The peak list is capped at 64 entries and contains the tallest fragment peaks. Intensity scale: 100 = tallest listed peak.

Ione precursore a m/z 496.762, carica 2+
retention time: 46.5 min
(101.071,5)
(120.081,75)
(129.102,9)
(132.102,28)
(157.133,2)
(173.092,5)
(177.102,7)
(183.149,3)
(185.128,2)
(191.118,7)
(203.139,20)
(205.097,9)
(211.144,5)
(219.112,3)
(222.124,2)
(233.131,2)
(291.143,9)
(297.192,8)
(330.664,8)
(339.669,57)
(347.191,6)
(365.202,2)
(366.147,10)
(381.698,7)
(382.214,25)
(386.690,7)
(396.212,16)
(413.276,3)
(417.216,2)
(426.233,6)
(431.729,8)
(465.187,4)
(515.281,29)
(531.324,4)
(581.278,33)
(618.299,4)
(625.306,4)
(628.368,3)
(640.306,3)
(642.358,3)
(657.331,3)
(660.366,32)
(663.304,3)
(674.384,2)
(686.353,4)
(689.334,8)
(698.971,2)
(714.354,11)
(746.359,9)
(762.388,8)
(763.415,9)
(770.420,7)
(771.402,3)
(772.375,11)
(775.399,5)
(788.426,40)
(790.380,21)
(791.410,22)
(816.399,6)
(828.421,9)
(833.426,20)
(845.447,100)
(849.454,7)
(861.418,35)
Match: FGQERATAL
Estimated confidence: near certain, 99%
Molecular formula: C43H69N13O14; Theoretical neutral mass: 991.5087 Da; Cleavages seen: 8 of 8; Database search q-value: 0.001; Protein: Nesprin-3 (SYNE3, Q6ZMZ3); Protein positions: 510-518; Protein's organism: Homo sapiens; Residues the ladder does not order: none
Assigned peaks: y1 (132.10) | y2 (203.14) | y5 (531.32) | y6 (660.37) | y7 (788.43) | y8 (845.45) | b2 (205.10) | b5 (618.30) | b6 (689.33) | b7 (790.38) | b8 (861.42) | y2-18 (185.13) | y6-18 (642.36) | y7-18 (770.42) | y7-17 (771.40) | y8-17 (828.42) | b7-18 (772.38) | b7-18^2 (386.69) | a2 (177.10) | a7 (762.39) | a8 (833.43) | internal AT (173.09) | Imm-Q (101.07) | Imm-F (120.08)
Further peaks fit a co-eluting peptide: FAM[+15.9949]IPAKEA, 2+, precursor 497.26. Ions: b2 (219.11) | y3 (347.19) | b3 (366.15) | y5 (515.28) | y6 (628.37) | y7 (775.40)

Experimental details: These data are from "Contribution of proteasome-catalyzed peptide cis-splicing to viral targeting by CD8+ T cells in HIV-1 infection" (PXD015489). Sample: Homo sapiens. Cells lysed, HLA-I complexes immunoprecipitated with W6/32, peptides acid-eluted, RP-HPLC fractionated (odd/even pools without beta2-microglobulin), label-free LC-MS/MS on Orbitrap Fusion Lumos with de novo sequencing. Recorded for this sample: strain: CD4.221 HLA-C*03:03 transfectant; material: B cell line cells; treatment: HIV-1 NL4-3 infection; extract: HLA class I-bound peptides (W6/32 immunoprecipitation). Measurement was carried out with no protease digestion. Acquired on Orbitrap Fusion Lumos.